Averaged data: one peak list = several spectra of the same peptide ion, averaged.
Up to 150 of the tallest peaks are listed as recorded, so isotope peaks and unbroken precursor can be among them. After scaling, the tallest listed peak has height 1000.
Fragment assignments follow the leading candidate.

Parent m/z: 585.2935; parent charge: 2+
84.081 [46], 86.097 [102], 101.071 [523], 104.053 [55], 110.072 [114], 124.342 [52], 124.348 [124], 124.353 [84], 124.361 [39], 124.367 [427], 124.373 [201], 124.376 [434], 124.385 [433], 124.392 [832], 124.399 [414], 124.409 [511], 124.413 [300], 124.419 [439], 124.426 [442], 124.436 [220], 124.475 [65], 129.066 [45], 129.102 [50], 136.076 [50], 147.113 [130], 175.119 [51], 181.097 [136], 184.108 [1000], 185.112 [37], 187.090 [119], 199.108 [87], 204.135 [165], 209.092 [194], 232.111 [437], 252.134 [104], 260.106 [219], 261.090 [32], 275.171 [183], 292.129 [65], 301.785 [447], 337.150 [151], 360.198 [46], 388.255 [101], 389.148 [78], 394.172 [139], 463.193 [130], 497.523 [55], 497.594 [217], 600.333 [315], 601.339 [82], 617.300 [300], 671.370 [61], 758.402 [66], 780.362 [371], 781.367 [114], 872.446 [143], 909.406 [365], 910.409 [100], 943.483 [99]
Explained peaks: y1 at 147.11 | y2 at 204.14 | y3 at 275.17 | y4 at 388.26 | y6 at 600.33 | y7 at 671.37 | y8 at 758.40 | y10 at 872.45 | y11 at 943.48 | y1-H2O at 129.10 | b2-H2O at 209.09 | b4-H2O at 337.15 | b5-H2O at 394.17 | a2 at 199.11 | imm K-NH3 at 84.08 | imm L/I at 86.10 | y6 M+1 at 601.34
Candidates:
1) EPAGGSAPDIAGK - 99%
Matched intensity: 17% | Protein match: 3-isopropylmalate dehydrogenase (leuB, P30125) | Taxon: Escherichia coli | Order not fixed by the main ion series: E1-P2, P8-D9

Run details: The analysed material came from Escherichia coli. Fragmentation was done with HCD.